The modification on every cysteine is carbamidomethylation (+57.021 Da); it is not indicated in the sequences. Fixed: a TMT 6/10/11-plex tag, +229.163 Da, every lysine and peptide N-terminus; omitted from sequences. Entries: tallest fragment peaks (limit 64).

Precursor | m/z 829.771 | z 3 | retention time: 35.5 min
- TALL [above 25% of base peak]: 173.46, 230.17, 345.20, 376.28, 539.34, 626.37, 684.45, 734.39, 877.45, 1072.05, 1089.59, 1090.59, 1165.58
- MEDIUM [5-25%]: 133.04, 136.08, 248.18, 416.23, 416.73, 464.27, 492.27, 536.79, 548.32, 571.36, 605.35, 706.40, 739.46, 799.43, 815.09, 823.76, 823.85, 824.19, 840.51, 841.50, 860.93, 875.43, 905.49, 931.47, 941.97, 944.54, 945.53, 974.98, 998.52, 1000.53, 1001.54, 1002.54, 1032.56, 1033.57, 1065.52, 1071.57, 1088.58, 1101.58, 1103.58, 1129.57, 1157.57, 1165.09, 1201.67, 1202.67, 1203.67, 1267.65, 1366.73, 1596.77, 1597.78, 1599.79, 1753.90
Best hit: no peptide assigned

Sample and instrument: The sample under study is from Homo sapiens. Experimental condition: material: sperm from semen; clinical group: normal. Enzyme used for proteolysis: trypsin. The peptide ions were fragmented by HCD; the mass spectrometer was Orbitrap Fusion.